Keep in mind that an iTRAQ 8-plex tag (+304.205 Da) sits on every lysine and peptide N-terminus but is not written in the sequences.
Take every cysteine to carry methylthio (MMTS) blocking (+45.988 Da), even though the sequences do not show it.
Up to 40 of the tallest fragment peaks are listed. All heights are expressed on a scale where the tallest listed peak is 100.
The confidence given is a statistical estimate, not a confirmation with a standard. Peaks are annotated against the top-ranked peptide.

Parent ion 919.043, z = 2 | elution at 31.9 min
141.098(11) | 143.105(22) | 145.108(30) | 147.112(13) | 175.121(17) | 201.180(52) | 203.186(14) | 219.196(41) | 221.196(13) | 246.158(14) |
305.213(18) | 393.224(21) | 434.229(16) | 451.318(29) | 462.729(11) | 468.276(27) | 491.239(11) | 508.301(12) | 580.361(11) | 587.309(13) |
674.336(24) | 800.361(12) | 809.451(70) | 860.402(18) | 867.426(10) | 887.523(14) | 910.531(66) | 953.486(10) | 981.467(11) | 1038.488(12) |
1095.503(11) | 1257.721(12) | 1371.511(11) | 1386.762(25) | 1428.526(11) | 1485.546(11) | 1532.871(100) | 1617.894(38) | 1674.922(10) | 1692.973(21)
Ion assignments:
- precursor-NH3++, 910.531
- y1, 451.318
- b9, 1386.762
- intact tag, 305.213
- b8, 1257.721
- b6++, 508.301
- y2, 580.361
Potential peptides: {"RQNAIQLEEK": "very likely"}
Modified residues: only the fixed ones | Chemical formula: C65[13C]14H137N23[15N]2O24 | Intensity explained: 19% | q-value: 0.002 | Measured neutral mass: 1836.071 Da

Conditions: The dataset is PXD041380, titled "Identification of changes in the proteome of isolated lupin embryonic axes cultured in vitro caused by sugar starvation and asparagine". The study covers Lupinus albus and Lupinus mutabilis. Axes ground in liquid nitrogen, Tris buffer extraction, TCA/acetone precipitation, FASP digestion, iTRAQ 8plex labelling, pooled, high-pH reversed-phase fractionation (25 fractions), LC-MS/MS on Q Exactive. Sample details: material: embryonic axes; time: 96 h in vitro culture; medium: Heller medium. Enzymatic digestion was performed using trypsin. These spectra were measured on Q Exactive.